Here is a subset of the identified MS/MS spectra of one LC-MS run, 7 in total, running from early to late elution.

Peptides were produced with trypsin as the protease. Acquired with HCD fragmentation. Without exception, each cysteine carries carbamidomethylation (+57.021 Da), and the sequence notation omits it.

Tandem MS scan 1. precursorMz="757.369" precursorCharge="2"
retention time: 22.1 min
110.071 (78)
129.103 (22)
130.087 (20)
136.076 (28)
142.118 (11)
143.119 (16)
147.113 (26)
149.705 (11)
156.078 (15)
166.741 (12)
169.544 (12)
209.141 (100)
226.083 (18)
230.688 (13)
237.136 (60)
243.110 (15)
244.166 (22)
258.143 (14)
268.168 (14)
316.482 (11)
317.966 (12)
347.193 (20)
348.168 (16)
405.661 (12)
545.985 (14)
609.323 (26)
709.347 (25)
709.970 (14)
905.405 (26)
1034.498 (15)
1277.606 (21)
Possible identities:
1) HVENPNVDVYAEK (90%)
Order taken from the database: H1-V2, E3-N4, P5-D8, V9-Y10, A11-E12
Labelled peaks:
110.071 (78) <Imm-H>
129.103 (22) <y1-H2O>
130.087 (20) <y1-NH3>
136.076 (28) <Imm-Y>
142.118 (11) <?>
143.119 (16) <?>
147.113 (26) <y1>
149.705 (11) <?>
156.078 (15) <?>
166.741 (12) <?>
169.544 (12) <?>
209.141 (100) <a2>
226.083 (18) <?>
230.688 (13) <?>
237.136 (60) <b2>
243.110 (15) <?>
244.166 (22) <?>
258.143 (14) <y2-H2O>
268.168 (14) <?>
316.482 (11) <?>
317.966 (12) <?>
347.193 (20) <y3>
348.168 (16) <b3-H2O>
405.661 (12) <?>
545.985 (14) <?>
609.323 (26) <y5>
709.347 (25) <?>
709.970 (14) <?>
905.405 (26) <b8>
1034.498 (15) <y9>
1277.606 (21) <y11>

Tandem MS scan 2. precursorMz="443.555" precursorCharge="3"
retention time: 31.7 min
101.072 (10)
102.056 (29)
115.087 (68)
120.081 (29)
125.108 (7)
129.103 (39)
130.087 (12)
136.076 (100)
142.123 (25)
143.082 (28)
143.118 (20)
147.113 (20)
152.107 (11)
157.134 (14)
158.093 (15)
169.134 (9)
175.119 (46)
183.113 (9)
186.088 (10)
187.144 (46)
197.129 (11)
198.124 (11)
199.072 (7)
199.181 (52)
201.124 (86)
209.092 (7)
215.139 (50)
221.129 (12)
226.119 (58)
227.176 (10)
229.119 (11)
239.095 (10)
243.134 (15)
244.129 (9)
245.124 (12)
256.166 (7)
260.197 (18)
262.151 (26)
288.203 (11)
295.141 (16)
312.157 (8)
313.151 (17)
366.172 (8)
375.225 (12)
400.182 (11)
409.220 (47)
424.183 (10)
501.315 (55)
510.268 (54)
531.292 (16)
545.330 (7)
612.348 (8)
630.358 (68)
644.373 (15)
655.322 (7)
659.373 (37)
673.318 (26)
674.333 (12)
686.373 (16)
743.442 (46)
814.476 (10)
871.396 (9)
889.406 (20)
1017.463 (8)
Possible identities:
1) LTPQSEYTFSR (99%)
Order taken from the database: L1-T2, S5-Y7
Labelled peaks:
101.072 (10) <Imm-Q>
102.056 (29) <Imm-E>
115.087 (68) <?>
120.081 (29) <Imm-F>
125.108 (7) <?>
129.103 (39) <?>
130.087 (12) <?>
136.076 (100) <Imm-Y>
142.123 (25) <?>
143.082 (28) <?>
143.118 (20) <?>
147.113 (20) <?>
152.107 (11) <?>
157.134 (14) <?>
158.093 (15) <y1-NH3>
169.134 (9) <?>
175.119 (46) <y1>
183.113 (9) <?>
186.088 (10) <?>
187.144 (46) <a2>
197.129 (11) <b2-H2O>
198.124 (11) <?>
199.072 (7) <?>
199.181 (52) <?>
201.124 (86) <?>
209.092 (7) <?>
215.139 (50) <b2>
221.129 (12) <?>
226.119 (58) <?>
227.176 (10) <?>
229.119 (11) <?>
239.095 (10) <?>
243.134 (15) <?>
244.129 (9) <?>
245.124 (12) <y2-NH3>
256.166 (7) <?>
260.197 (18) <?>
262.151 (26) <y2>
288.203 (11) <?>
295.141 (16) <PQS-H2O internal>
312.157 (8) <?>
313.151 (17) <PQS internal>
366.172 (8) <?>
375.225 (12) <?>
400.182 (11) <?>
409.220 (47) <y3>
424.183 (10) <?>
501.315 (55) <?>
510.268 (54) <y4>
531.292 (16) <?>
545.330 (7) <?>
612.348 (8) <?>
630.358 (68) <?>
644.373 (15) <?>
655.322 (7) <y5-H2O>
659.373 (37) <?>
673.318 (26) <?>
674.333 (12) <?>
686.373 (16) <?>
743.442 (46) <?>
814.476 (10) <?>
871.396 (9) <y7-H2O>
889.406 (20) <y7>
1017.463 (8) <y8>

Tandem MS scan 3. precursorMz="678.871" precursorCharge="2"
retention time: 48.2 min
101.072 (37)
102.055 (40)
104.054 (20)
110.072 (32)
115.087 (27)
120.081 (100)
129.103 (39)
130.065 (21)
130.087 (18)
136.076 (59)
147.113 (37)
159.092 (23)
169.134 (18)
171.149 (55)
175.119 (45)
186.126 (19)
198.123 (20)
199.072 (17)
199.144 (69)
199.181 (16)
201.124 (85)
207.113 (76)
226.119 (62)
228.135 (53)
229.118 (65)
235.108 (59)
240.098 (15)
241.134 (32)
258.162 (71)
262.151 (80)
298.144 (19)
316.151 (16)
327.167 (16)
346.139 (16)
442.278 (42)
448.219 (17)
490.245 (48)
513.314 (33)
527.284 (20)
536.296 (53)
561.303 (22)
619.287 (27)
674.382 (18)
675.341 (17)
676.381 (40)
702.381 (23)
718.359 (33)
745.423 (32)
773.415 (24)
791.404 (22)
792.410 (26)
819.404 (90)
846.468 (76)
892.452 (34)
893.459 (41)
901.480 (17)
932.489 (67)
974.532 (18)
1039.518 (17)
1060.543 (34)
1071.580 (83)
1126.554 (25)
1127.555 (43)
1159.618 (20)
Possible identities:
1) WVPQTALLADSR (99%)
Order taken from the database: W1-V2, A9-D10
Labelled peaks:
101.072 (37) <Imm-Q>
102.055 (40) <?>
104.054 (20) <?>
110.072 (32) <?>
115.087 (27) <?>
120.081 (100) <?>
129.103 (39) <?>
130.065 (21) <?>
130.087 (18) <?>
136.076 (59) <?>
147.113 (37) <?>
159.092 (23) <Imm-W>
169.134 (18) <?>
171.149 (55) <?>
175.119 (45) <y1>
186.126 (19) <?>
198.123 (20) <?>
199.072 (17) <?>
199.144 (69) <?>
199.181 (16) <?>
201.124 (85) <?>
207.113 (76) <?>
226.119 (62) <?>
228.135 (53) <?>
229.118 (65) <?>
235.108 (59) <?>
240.098 (15) <?>
241.134 (32) <?>
258.162 (71) <a2>
262.151 (80) <y2>
298.144 (19) <?>
316.151 (16) <?>
327.167 (16) <PQT internal>
346.139 (16) <?>
442.278 (42) <?>
448.219 (17) <y4>
490.245 (48) <?>
513.314 (33) <?>
527.284 (20) <y10-H2O^2>
536.296 (53) <y10^2>
561.303 (22) <y5>
619.287 (27) <?>
674.382 (18) <y6>
675.341 (17) <?>
676.381 (40) <?>
702.381 (23) <?>
718.359 (33) <?>
745.423 (32) <y7>
773.415 (24) <?>
791.404 (22) <?>
792.410 (26) <?>
819.404 (90) <?>
846.468 (76) <y8>
892.452 (34) <?>
893.459 (41) <?>
901.480 (17) <?>
932.489 (67) <?>
974.532 (18) <y9>
1039.518 (17) <?>
1060.543 (34) <?>
1071.580 (83) <y10>
1126.554 (25) <?>
1127.555 (43) <?>
1159.618 (20) <?>
Probably co-isolated: VVVQLTVEPMSR/2 at m/z 679.38, with b2 199.144, y4 490.245, y5 619.287, y6 718.359, y7 819.404, y8 932.489, y9 1060.543, y10 1159.618

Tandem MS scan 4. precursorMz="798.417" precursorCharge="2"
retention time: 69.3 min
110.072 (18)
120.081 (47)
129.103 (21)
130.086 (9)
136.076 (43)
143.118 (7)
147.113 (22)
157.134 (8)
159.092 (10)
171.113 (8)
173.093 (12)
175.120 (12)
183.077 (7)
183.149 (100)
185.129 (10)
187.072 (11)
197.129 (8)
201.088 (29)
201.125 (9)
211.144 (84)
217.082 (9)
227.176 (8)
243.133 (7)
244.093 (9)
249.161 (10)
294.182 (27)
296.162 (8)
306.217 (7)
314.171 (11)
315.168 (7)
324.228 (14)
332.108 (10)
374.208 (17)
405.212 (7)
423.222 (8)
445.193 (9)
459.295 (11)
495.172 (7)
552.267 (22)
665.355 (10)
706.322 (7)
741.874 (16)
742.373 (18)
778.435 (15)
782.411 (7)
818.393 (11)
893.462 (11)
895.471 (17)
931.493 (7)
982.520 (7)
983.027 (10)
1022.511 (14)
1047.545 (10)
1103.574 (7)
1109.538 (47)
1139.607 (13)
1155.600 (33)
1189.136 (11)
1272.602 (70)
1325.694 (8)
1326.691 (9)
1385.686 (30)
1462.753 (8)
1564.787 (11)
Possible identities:
1) LPIYSEDLIEEFK (99%)
Order taken from the database: none
Labelled peaks:
110.072 (18) <?>
120.081 (47) <Imm-F>
129.103 (21) <y1-H2O>
130.086 (9) <y1-NH3>
136.076 (43) <Imm-Y>
143.118 (7) <?>
147.113 (22) <y1>
157.134 (8) <?>
159.092 (10) <?>
171.113 (8) <?>
173.093 (12) <?>
175.120 (12) <?>
183.077 (7) <?>
183.149 (100) <a2>
185.129 (10) <?>
187.072 (11) <?>
197.129 (8) <?>
201.088 (29) <?>
201.125 (9) <?>
211.144 (84) <b2>
217.082 (9) <SE internal>
227.176 (8) <LI internal>
243.133 (7) <IE internal>
244.093 (9) <?>
249.161 (10) <?>
294.182 (27) <y2>
296.162 (8) <?>
306.217 (7) <b3-H2O>
314.171 (11) <?>
315.168 (7) <?>
324.228 (14) <b3>
332.108 (10) <SED internal>
374.208 (17) <PIY internal>
405.212 (7) <y3-H2O>
423.222 (8) <y3>
445.193 (9) <SEDL internal>
459.295 (11) <?>
495.172 (7) <YSED internal>
552.267 (22) <y4>
665.355 (10) <y5>
706.322 (7) <?>
741.874 (16) <y12^2>
742.373 (18) <y12^2 13C>
778.435 (15) <y6>
782.411 (7) <?>
818.393 (11) <b7>
893.462 (11) <y7>
895.471 (17) <?>
931.493 (7) <?>
982.520 (7) <?>
983.027 (10) <?>
1022.511 (14) <y8>
1047.545 (10) <?>
1103.574 (7) <?>
1109.538 (47) <y9>
1139.607 (13) <?>
1155.600 (33) <b10-H2O>
1189.136 (11) <?>
1272.602 (70) <y10>
1325.694 (8) <?>
1326.691 (9) <?>
1385.686 (30) <y11>
1462.753 (8) <?>
1564.787 (11) <?>

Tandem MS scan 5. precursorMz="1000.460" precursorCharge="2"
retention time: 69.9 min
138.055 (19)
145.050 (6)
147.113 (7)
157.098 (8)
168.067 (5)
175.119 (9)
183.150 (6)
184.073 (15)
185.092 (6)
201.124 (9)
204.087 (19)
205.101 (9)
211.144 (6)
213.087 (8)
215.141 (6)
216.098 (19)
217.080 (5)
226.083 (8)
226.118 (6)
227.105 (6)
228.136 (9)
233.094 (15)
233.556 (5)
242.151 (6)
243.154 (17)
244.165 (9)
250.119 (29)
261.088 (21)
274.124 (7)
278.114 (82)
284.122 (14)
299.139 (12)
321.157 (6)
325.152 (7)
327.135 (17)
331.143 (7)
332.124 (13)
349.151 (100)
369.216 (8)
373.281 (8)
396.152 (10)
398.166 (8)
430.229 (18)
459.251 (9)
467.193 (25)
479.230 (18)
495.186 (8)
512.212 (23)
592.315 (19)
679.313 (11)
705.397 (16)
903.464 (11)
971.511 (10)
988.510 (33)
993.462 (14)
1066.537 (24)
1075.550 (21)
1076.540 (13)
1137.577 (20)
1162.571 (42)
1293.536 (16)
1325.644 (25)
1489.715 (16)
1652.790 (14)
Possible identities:
1) NYAYYYSSPADILNSMK (99%)
Order taken from the database: N1-Y2, P9-D11, N14-M16
Labelled peaks:
138.055 (19) <?>
145.050 (6) <?>
147.113 (7) <y1>
157.098 (8) <SP-CO internal>
168.067 (5) <?>
175.119 (9) <?>
183.150 (6) <?>
184.073 (15) <?>
185.092 (6) <SP internal>
201.124 (9) <?>
204.087 (19) <?>
205.101 (9) <?>
211.144 (6) <?>
213.087 (8) <?>
215.141 (6) <?>
216.098 (19) <?>
217.080 (5) <?>
226.083 (8) <?>
226.118 (6) <?>
227.105 (6) <?>
228.136 (9) <LN internal>
233.094 (15) <?>
233.556 (5) <?>
242.151 (6) <?>
243.154 (17) <?>
244.165 (9) <?>
250.119 (29) <a2>
261.088 (21) <b2-NH3>
274.124 (7) <?>
278.114 (82) <b2>
284.122 (14) <PAD internal>
299.139 (12) <YY-CO internal>
321.157 (6) <a3>
325.152 (7) <?>
327.135 (17) <YY internal>
331.143 (7) <b3-H2O>
332.124 (13) <b3-NH3>
349.151 (100) <b3>
369.216 (8) <?>
373.281 (8) <?>
396.152 (10) <?>
398.166 (8) <?>
430.229 (18) <?>
459.251 (9) <?>
467.193 (25) <?>
479.230 (18) <y4>
495.186 (8) <b4-NH3>
512.212 (23) <b4>
592.315 (19) <y5>
679.313 (11) <?>
705.397 (16) <y6>
903.464 (11) <?>
971.511 (10) <?>
988.510 (33) <y9>
993.462 (14) <?>
1066.537 (24) <?>
1075.550 (21) <y10>
1076.540 (13) <?>
1137.577 (20) <?>
1162.571 (42) <y11>
1293.536 (16) <?>
1325.644 (25) <y12>
1489.715 (16) <?>
1652.790 (14) <?>

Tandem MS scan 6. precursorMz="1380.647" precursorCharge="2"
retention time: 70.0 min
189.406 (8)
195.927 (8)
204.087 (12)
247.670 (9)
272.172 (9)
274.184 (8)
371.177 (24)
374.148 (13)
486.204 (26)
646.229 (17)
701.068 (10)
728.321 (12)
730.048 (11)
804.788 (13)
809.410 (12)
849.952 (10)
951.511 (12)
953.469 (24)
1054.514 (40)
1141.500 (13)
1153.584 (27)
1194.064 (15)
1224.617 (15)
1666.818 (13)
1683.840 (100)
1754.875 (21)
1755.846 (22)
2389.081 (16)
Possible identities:
1) VNCPLCDFAPFSQAVTGSGNQYSIK (90%)
Order taken from the database: V1-C3, P4-F8, P10-Q13, G17-S18, G19-K25
Labelled peaks:
189.406 (8) <?>
195.927 (8) <?>
204.087 (12) <?>
247.670 (9) <?>
272.172 (9) <?>
274.184 (8) <?>
371.177 (24) <CPL internal>
374.148 (13) <b3>
486.204 (26) <PLCD internal>
646.229 (17) <?>
701.068 (10) <?>
728.321 (12) <?>
730.048 (11) <?>
804.788 (13) <?>
809.410 (12) <y7>
849.952 (10) <?>
951.511 (12) <?>
953.469 (24) <y9>
1054.514 (40) <y10>
1141.500 (13) <?>
1153.584 (27) <y11>
1194.064 (15) <y22^2>
1224.617 (15) <y12>
1666.818 (13) <y16-NH3>
1683.840 (100) <y16>
1754.875 (21) <y17>
1755.846 (22) <?>
2389.081 (16) <?>

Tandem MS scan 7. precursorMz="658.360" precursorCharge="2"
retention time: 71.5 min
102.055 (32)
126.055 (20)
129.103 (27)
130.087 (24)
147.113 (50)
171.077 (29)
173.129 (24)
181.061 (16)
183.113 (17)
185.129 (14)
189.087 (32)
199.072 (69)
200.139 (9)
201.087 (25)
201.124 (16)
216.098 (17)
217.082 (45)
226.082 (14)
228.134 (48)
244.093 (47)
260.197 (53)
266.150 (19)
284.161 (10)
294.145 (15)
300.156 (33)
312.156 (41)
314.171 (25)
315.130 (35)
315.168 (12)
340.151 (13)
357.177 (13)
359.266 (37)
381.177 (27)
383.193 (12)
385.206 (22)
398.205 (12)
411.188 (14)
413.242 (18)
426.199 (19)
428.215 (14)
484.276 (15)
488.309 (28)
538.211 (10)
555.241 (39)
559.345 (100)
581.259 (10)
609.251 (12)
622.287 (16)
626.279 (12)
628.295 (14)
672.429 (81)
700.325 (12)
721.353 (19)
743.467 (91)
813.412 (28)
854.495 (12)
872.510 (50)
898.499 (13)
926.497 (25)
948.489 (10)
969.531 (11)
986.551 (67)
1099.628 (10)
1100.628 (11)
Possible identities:
1) ESLNEAIAEVLK (99%)
Order taken from the database: E1-S2
Labelled peaks:
102.055 (32) <a1>
126.055 (20) <?>
129.103 (27) <y1-H2O>
130.087 (24) <y1-NH3>
147.113 (50) <y1>
171.077 (29) <?>
173.129 (24) <SL-CO internal>
181.061 (16) <?>
183.113 (17) <SL-H2O internal>
185.129 (14) <AI internal>
189.087 (32) <a2>
199.072 (69) <b2-H2O>
200.139 (9) <LN-CO internal>
201.087 (25) <EA internal>
201.124 (16) <SL internal>
216.098 (17) <NE-CO internal>
217.082 (45) <b2>
226.082 (14) <NE-H2O internal>
228.134 (48) <LN internal>
244.093 (47) <NE internal>
260.197 (53) <y2>
266.150 (19) <?>
284.161 (10) <?>
294.145 (15) <?>
300.156 (33) <AEV internal>
312.156 (41) <b3-H2O>
314.171 (25) <EAI internal>
315.130 (35) <NEA internal>
315.168 (12) <SLN internal>
340.151 (13) <?>
357.177 (13) <LNE internal>
359.266 (37) <y3>
381.177 (27) <?>
383.193 (12) <?>
385.206 (22) <EAIA internal>
398.205 (12) <?>
411.188 (14) <?>
413.242 (18) <IAEV internal>
426.199 (19) <b4-H2O>
428.215 (14) <LNEA internal>
484.276 (15) <?>
488.309 (28) <y4>
538.211 (10) <?>
555.241 (39) <b5-H2O>
559.345 (100) <y5>
581.259 (10) <?>
609.251 (12) <?>
622.287 (16) <?>
626.279 (12) <b6-H2O>
628.295 (14) <?>
672.429 (81) <y6>
700.325 (12) <?>
721.353 (19) <?>
743.467 (91) <y7>
813.412 (28) <?>
854.495 (12) <y8-H2O>
872.510 (50) <y8>
898.499 (13) <?>
926.497 (25) <?>
948.489 (10) <?>
969.531 (11) <y9-NH3>
986.551 (67) <y9>
1099.628 (10) <y10>
1100.628 (11) <y10 13C>